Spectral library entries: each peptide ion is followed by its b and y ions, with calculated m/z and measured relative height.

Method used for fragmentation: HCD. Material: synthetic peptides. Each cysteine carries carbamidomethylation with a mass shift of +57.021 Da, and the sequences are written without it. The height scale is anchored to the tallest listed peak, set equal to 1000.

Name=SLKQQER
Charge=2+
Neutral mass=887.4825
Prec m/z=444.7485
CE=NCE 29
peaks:
560.279  1000 "y4"
688.374  779 "y5"
344.690  766 "y5(2+)"
432.220  259 "y3"
175.119  209 "y1"
401.233  164 "y6(2+)"
201.123  125 "b2"
304.162  54 "y2"
457.277  53 "b4"
329.218  14 "b3"
END

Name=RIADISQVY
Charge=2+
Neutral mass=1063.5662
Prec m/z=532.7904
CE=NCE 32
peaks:
784.431  1000 "b7"
182.081  356 "y1"
456.257  343 "b4"
569.341  273 "b5"
883.500  171 "b8"
656.373  152 "b6"
281.150  123 "y2"
328.690  44 "b6(2+)"
285.174  16 "b5(2+)"
341.230  13 "b3"
392.719  11 "b7(2+)"
442.253  10 "b8(2+)"
270.192  6 "b2"
END

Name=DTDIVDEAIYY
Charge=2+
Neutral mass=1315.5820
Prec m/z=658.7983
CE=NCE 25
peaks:
345.145  1000 "y2"
658.308  947 "y5"
182.081  826 "y1"
859.368  747 "b8"
972.452  418 "b9"
332.109  244 "b3"
445.193  216 "b4"
544.261  173 "b5"
788.331  103 "b7"
1135.515  96 "b10"
217.082  46 "b2"
529.266  38 "y4"
END

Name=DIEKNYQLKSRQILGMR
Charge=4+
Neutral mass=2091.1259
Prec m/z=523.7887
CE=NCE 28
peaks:
622.012  1000 "y15(3+)"
578.998  329 "y14(3+)"
601.364  289 "y10(2+)"
544.821  206 "y9(2+)"
229.118  142 "b2"
480.774  110 "y8(2+)"
536.300  103 "y13(3+)"
803.946  93 "y13(2+)"
363.181  52 "y3"
665.393  47 "y11(2+)"
175.119  46 "y1"
476.265  40 "y4"
486.256  37 "b4"
640.012  33 "b16(3+)"
498.285  29 "y12(3+)"
539.630  25 "b13(3+)"
358.161  24 "b3"
END

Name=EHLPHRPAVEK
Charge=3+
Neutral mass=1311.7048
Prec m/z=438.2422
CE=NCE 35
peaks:
467.267  1000 "y8(2+)"
267.109  667 "b2"
147.113  318 "y1"
418.741  244 "y7(2+)"
523.809  197 "y9(2+)"
380.193  192 "b3"
543.314  90 "y5"
276.155  84 "y2"
469.751  83 "b8(2+)"
699.415  82 "y6"
836.474  80 "y7"
END

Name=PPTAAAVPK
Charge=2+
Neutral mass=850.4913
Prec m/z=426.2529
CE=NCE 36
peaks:
244.166  1000 "y2"
509.272  717 "b6"
438.235  310 "b5"
147.113  235 "y1"
608.340  172 "b7"
367.198  159 "b4"
296.160  104 "b3"
657.393  103 "y7"
377.727  88 "y8(2+)"
556.345  84 "y6"
754.446  59 "y8"
343.234  47 "y3"
195.113  37 "b2"
485.308  37 "y5"
243.158  1 "y5(2+)"
END

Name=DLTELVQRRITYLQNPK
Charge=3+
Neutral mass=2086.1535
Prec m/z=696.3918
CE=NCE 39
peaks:
244.166  1000 "y2"
147.113  940 "y1"
865.483  520 "b14(2+)"
922.505  474 "b15(2+)"
229.118  439 "b2"
801.454  283 "b13(2+)"
330.166  160 "b3"
556.315  123 "b9(2+)"
459.209  100 "b4"
758.441  78 "y12(2+)"
930.029  77 "y15(2+)"
358.208  74 "y3"
END

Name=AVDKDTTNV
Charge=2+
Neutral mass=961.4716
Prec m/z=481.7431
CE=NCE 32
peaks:
792.373  1000 "y7"
171.113  634 "b2"
118.086  372 "y1"
529.262  292 "b5"
232.129  284 "y2"
630.309  236 "b6"
731.357  225 "b7"
845.400  151 "b8"
286.140  88 "b3"
446.225  73 "y8(2+)"
677.346  69 "y6"
414.235  49 "b4"
333.177  46 "y3"
END

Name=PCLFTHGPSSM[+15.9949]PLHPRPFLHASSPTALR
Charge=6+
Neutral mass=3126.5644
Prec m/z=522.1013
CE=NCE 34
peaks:
460.288  1000 "y4"
557.341  803 "y5"
359.240  781 "y3"
279.174  627 "y5(2+)"
175.119  539 "y1"
258.091  413 "b2"
730.364  297 "b19(3+)"
288.203  262 "y2"
407.189  222 "b7(2+)"
378.679  196 "b6(2+)"
644.373  192 "y6"
371.175  176 "b3"
517.291  150 "y14(3+)"
775.434  137 "y14(2+)"
518.243  103 "b4"
616.265  101 "b11(2+)"
692.670  97 "b18(3+)"
802.442  87 "y8"
542.748  77 "b10(2+)"
322.690  70 "y6(2+)"
756.350  67 "b6"
633.023  55 "y17(3+)"
562.978  54 "y15(3+)"
499.232  50 "b9(2+)"
1038.501  49 "b18(2+)"
END

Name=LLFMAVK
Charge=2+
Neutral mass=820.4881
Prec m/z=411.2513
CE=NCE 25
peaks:
227.175  1000 "b2"
595.327  810 "y5"
708.411  240 "y6"
448.259  81 "y4"
246.181  67 "y2"
317.218  62 "y3"
147.113  43 "y1"
298.167  16 "y5(2+)"
354.709  10 "y6(2+)"
374.244  9 "b3"
576.321  4 "b5"
505.284  3 "b4"
END